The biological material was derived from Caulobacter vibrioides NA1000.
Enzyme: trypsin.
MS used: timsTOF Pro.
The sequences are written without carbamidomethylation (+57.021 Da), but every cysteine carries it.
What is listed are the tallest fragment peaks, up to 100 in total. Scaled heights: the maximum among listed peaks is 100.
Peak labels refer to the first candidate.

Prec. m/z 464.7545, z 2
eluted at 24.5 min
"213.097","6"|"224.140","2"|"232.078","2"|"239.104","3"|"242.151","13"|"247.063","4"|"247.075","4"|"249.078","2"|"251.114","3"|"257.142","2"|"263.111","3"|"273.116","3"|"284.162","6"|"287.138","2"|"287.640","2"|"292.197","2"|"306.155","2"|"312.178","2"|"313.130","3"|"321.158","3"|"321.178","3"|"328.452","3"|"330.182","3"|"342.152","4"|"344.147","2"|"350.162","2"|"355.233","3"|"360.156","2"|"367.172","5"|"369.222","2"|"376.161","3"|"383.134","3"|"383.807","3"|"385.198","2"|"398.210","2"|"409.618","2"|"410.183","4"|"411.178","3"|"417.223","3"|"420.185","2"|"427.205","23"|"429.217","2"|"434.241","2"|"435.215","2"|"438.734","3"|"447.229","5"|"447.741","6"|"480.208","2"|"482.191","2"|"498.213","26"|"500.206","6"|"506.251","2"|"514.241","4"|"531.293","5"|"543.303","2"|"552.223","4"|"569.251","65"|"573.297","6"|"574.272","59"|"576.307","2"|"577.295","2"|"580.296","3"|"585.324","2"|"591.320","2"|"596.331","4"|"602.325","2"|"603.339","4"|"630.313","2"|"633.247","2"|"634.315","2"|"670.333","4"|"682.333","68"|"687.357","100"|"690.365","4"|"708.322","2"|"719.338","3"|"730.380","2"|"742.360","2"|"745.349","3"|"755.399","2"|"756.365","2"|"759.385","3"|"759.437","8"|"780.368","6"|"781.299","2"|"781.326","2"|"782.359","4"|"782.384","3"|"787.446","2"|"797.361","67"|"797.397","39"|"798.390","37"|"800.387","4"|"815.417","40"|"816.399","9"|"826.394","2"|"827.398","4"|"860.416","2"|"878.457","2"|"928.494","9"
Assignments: 427.205 is y3; 574.272 is y4; 287.640 is y4(2+); 687.357 is y5; 815.417 is y6; 242.151 is b2; 355.233 is b3; 273.116 is y2-NH3; 410.183 is y3-NH3; 670.333 is y5-NH3; 797.397 is y6-H2O; 798.390 is y6-NH3; 224.140 is b2-H2O; 928.494 is parent
Proposed peptide: LQLFHDR - 90%
Theoretical neutral mass: 927.4926 Da
Precursor error: +1.9 ppm
Explained intensity: 41%
Taxon: Caulobacter vibrioides
Order not shown by the fragments: H5-R7